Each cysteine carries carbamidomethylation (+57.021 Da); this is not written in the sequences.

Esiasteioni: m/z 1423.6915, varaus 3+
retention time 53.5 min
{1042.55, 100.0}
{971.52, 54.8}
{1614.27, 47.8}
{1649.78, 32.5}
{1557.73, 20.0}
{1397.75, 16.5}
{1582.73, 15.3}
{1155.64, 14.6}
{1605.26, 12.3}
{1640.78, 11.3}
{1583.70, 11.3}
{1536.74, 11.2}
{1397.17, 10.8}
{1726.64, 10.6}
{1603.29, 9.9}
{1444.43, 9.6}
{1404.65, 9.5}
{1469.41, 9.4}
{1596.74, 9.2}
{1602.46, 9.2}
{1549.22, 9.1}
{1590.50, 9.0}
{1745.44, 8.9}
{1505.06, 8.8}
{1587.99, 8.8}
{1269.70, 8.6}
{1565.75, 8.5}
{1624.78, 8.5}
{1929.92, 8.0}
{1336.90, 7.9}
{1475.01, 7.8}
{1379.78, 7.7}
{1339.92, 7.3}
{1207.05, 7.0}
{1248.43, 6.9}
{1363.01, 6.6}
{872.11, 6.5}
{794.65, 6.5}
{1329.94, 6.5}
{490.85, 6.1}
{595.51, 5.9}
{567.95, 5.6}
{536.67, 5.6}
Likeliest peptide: TTDVTGVVHLPEGTEM[Oxidation]VM[Oxidation]PGDNVEMTVELIAPIAIEDGTR (prob. 20%); or TTDVTGVVHLPEGTEMVM[Oxidation]PGDNVEM[Oxidation]TVELIAPIAIEDGTR (prob. 20%); or TTDVTGVVHLPEGTEM[Oxidation]VMPGDNVEM[Oxidation]TVELIAPIAIEDGTR (prob. 15%); or anything else (prob. 45%)
The fragments leave the site open.
Observed mass: 4268.053 Da
Labelled peaks, taking the likeliest candidate: y(9) at 971.52; y(10) at 1042.55; y(11) at 1155.64; y(13) at 1397.75; b(29) 2+ at 1557.73; b(30)-H2O 2+ at 1605.26; b(30) 2+ at 1614.27; b(31)-H2O 2+ at 1640.78; b(31) 2+ at 1649.78

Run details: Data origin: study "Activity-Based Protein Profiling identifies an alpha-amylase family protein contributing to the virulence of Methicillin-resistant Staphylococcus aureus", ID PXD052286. The sample material stems from Staphylococcus aureus. Sample details: strain: USA300 JE2; material: cells; medium: tryptic soy agar with 100 mM MgCl2; time: 24 h growth; extract: streptavidin enrichment of probe-labelled proteins. Peptides were generated by digestion with trypsin. Peptides were fragmented with CID and the spectra were recorded on LTQ Orbitrap.